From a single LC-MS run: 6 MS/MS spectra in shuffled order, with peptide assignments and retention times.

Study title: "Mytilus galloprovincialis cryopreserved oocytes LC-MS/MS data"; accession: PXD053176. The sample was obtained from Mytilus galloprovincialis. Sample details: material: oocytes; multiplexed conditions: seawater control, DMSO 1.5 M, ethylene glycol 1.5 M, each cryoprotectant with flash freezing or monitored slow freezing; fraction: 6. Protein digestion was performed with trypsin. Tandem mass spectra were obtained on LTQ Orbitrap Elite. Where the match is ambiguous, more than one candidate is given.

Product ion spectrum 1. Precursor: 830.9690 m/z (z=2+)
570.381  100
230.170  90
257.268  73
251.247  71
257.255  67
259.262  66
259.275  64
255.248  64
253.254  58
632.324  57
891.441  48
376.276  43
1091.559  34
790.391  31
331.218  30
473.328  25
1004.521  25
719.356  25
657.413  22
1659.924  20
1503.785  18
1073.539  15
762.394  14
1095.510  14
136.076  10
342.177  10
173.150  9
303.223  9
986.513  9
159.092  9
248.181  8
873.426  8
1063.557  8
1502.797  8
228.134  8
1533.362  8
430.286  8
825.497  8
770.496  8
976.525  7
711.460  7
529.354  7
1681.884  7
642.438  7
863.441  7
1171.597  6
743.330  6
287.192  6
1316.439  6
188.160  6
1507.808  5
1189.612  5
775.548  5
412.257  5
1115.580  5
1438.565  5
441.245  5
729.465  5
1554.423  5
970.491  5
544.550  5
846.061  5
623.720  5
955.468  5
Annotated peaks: [(376.276, "y1 +K[TMT6plex]"), (473.328, "y2 +P"), (570.381, "y3 +P"), (657.413, "y4 +S"), (770.496, "y5 +L"), (331.218, "b1 +[TMT6plex]-T"), (632.324, "b3 +WD"), (719.356, "b4 +S"), (790.391, "b5 +A"), (891.441, "b6 +T"), (1004.521, "b7 +L"), (1091.559, "b8 +S"), (873.426, "b6-H2O"), (986.513, "b7-H2O"), (1073.539, "b8-H2O"), (303.223, "a1"), (762.394, "a5"), (863.441, "a6"), (976.525, "a7"), (1063.557, "a8"), (159.092, "W immonium"), (230.170, "tag ion")]
Best candidate: [TMT6plex]-TWDSATLSPPK[TMT6plex]
Chance of being right: 99%
Could also be: -
Retention time: 114.9 min

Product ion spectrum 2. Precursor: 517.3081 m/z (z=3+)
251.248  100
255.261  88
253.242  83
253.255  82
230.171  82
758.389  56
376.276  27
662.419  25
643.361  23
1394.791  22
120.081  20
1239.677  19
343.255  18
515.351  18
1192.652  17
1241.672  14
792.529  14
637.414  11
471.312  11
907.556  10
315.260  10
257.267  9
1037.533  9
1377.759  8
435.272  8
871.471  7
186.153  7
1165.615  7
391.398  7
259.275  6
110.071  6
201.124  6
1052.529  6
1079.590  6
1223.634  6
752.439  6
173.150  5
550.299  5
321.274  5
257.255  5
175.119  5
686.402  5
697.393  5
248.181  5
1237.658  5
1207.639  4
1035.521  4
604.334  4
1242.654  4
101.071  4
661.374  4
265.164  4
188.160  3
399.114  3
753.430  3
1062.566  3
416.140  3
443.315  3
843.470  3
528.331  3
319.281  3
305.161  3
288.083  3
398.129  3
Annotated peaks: [(376.276, "y1 +K[TMT6plex]"), (792.529, "y4 +IFR"), (907.556, "y5 +D"), (604.334, "y8++ +QGD"), (343.255, "b1 +[TMT6plex]-L"), (471.312, "b2 +Q"), (528.331, "b3 +G"), (643.361, "b4 +D"), (758.389, "b5 +D"), (871.471, "b6 +I"), (515.351, "y2-NH3"), (662.419, "y3-NH3"), (1062.566, "y7-NH3"), (315.260, "a1"), (443.315, "a2"), (288.083, "int GDD"), (416.140, "int QGDD"), (101.071, "Q immonium"), (120.081, "F immonium"), (230.171, "tag ion")]
Best candidate: [TMT6plex]-LQGDDIFRK[TMT6plex]
Chance of being right: 99%
Could also be: -
Retention time: 104.8 min

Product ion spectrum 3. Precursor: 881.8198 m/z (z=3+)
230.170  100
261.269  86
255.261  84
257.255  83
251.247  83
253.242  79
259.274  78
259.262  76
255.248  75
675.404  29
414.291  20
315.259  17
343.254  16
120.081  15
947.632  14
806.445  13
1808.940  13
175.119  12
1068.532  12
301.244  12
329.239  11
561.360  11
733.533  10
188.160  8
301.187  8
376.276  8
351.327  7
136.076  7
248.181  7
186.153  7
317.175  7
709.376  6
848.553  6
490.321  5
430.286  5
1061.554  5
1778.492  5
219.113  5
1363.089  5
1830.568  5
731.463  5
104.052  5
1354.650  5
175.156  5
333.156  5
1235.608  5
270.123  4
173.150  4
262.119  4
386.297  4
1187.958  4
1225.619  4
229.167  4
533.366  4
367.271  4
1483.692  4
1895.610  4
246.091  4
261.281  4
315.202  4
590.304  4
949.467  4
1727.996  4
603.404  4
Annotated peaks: [(376.276, "y1 +K[TMT6plex]"), (733.533, "y2 +K[TMT6plex]"), (367.271, "y2++"), (848.553, "y3 +D"), (947.632, "y4 +V"), (343.254, "b1 +[TMT6plex]-I"), (414.291, "b2 +A"), (561.360, "b3 +F"), (675.404, "b4 +N"), (806.445, "b5 +M"), (1068.532, "b7 +FD"), (315.259, "a1"), (386.297, "a2"), (533.366, "a3"), (104.052, "M immonium"), (120.081, "F immonium"), (230.170, "tag ion")]
Best candidate: [TMT6plex]-IAFNMFDTDGNQIVDK[TMT6plex]K[TMT6plex]
Chance of being right: 99%
Could also be: -
Retention time: 148.7 min

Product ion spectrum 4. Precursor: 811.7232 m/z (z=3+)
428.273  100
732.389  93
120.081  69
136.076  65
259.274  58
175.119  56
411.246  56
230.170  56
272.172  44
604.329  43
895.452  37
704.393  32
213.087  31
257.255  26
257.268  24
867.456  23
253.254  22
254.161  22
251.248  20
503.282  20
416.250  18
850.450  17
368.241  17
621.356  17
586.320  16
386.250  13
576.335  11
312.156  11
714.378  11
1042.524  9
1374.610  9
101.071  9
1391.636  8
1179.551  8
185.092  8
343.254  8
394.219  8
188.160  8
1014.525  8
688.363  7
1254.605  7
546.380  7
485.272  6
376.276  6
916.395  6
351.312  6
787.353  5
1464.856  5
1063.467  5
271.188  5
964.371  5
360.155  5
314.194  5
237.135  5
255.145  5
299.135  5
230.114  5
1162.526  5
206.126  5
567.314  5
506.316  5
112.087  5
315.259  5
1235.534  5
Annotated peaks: [(175.119, "y1 +R"), (428.273, "y3 +PR"), (1179.551, "y9"), (1391.636, "y11 +PD"), (416.250, "b1 +[TMT6plex]-W"), (503.282, "b2 +S"), (604.329, "b3 +T"), (732.389, "b4 +Q"), (895.452, "b5 +Y"), (1042.524, "b6 +F"), (1254.605, "b8 +PD"), (314.194, "y2-NH3"), (411.246, "y3-NH3"), (206.126, "y3-NH3++"), (787.353, "y6-NH3"), (916.395, "y7-NH3"), (1063.467, "y8-NH3"), (1162.526, "y9-NH3"), (1374.610, "y11-NH3"), (485.272, "b2-H2O"), (586.320, "b3-H2O"), (714.378, "b4-H2O"), (576.335, "a3"), (704.393, "a4"), (867.456, "a5"), (1014.525, "a6"), (185.092, "int PD-CO"), (213.087, "int PD"), (230.114, "int TQ"), (254.161, "int PR"), (312.156, "int PDV"), (360.155, "int FPD"), (101.071, "Q immonium"), (112.087, "R-NH3 immonium"), (120.081, "F immonium"), (136.076, "Y immonium"), (230.170, "tag ion")]
Best candidate: [TMT6plex]-WSTQYFPDVFEC[Carbamidomethyl]TDPRR
Chance of being right: 98%
Could also be: -
Retention time: 152.6 min

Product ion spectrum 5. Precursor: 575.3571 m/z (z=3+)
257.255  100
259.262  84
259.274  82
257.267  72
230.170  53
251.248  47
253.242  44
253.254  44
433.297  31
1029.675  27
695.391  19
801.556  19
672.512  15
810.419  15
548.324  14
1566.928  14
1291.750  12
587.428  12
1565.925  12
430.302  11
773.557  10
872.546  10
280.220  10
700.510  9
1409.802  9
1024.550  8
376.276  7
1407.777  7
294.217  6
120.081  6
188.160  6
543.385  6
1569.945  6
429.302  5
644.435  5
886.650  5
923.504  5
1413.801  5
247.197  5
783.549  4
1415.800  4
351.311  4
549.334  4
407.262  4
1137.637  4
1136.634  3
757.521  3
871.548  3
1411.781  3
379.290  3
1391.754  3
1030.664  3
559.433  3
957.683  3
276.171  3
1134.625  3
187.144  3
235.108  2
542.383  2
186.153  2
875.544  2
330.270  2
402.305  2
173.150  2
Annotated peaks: [(376.276, "y1 +K[TMT6plex]"), (433.297, "y2 +G"), (548.324, "y3 +D"), (695.391, "y4 +F"), (810.419, "y5 +D"), (923.504, "y6 +I"), (1024.550, "y7 +T"), (1137.637, "y8 +I"), (587.428, "b1 +[TMT6plex]-K[TMT6plex]"), (294.217, "b1++"), (700.510, "b2 +I"), (801.556, "b3 +T"), (1029.675, "b5 +ID"), (783.549, "b3-H2O"), (559.433, "a1"), (672.512, "a2"), (773.557, "a3"), (120.081, "F immonium"), (230.170, "tag ion")]
Best candidate: [TMT6plex]-K[TMT6plex]ITIDFDGK[TMT6plex]
Chance of being right: 99%
Could also be: -
Retention time: 114.7 min

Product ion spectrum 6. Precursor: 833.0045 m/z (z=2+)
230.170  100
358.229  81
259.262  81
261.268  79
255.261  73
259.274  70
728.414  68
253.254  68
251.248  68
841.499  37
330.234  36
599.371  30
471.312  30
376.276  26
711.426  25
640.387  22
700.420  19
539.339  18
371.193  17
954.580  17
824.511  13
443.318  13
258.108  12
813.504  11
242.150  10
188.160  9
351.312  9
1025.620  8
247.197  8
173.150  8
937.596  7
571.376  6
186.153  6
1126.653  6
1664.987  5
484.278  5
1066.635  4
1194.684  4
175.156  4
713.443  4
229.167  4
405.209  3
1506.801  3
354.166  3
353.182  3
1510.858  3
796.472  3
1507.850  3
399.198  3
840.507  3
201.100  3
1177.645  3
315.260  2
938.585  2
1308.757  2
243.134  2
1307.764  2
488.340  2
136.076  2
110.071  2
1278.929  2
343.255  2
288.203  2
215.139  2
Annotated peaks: [(376.276, "y1 +K[TMT6plex]"), (539.339, "y2 +Y"), (640.387, "y3 +T"), (711.426, "y4 +A"), (824.511, "y5 +I"), (937.596, "y6 +I"), (1066.635, "y7 +E"), (1194.684, "y8 +Q"), (358.229, "b1 +[TMT6plex]-Q"), (471.312, "b2 +I"), (599.371, "b3 +Q"), (728.414, "b4 +E"), (841.499, "b5 +I"), (954.580, "b6 +I"), (1025.620, "b7 +A"), (330.234, "a1"), (443.318, "a2"), (571.376, "a3"), (700.420, "a4"), (813.504, "a5"), (353.182, "int IQE-H2O"), (371.193, "int IQE"), (484.278, "int IQEI"), (136.076, "Y immonium"), (230.170, "tag ion")]
Best candidate: [TMT6plex]-QIQEIIATYK[TMT6plex]
Chance of being right: 99%
Could also be: -
Retention time: 138.2 min